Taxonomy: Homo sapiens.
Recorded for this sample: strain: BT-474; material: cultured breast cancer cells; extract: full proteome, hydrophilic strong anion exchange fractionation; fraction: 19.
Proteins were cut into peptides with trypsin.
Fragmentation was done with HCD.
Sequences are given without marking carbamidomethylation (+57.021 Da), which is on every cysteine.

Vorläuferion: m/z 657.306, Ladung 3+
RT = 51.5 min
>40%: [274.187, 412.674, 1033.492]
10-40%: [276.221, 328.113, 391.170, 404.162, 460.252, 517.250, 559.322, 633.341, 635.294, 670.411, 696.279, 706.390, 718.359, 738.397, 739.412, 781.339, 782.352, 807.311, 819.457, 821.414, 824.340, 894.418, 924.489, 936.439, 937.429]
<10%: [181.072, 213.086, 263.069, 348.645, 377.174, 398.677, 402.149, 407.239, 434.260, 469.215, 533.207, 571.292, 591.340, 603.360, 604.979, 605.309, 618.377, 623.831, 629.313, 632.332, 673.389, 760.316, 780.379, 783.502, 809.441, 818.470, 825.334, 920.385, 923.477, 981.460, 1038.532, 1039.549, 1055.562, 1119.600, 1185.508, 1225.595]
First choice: [+43.0058]-HSQHYQIPDDFVADVR
Match probability: 99%
Elemental formula: C86H124N26O28; Monoisotopic mass: 1968.9078 Da; Bond coverage: 10 of 15; Species: Homo sapiens; Measured neutral mass: 1968.896 Da
Annotation:
b1: 181.072
int(PD): 213.086
y2: 274.187
int(PDD): 328.113
b5++: 348.645
b6-NH3++: 404.162
b6++: 412.674
y4: 460.252
b7++: 469.215
y9++: 517.250
y5: 559.322
y11-NH3++: 629.313
b5: 696.279
y6: 706.390
b13-H2O++: 782.352
b6-NH3: 807.311
y7: 821.414
b6: 824.340
y8: 936.439
b7: 937.429
y9: 1033.492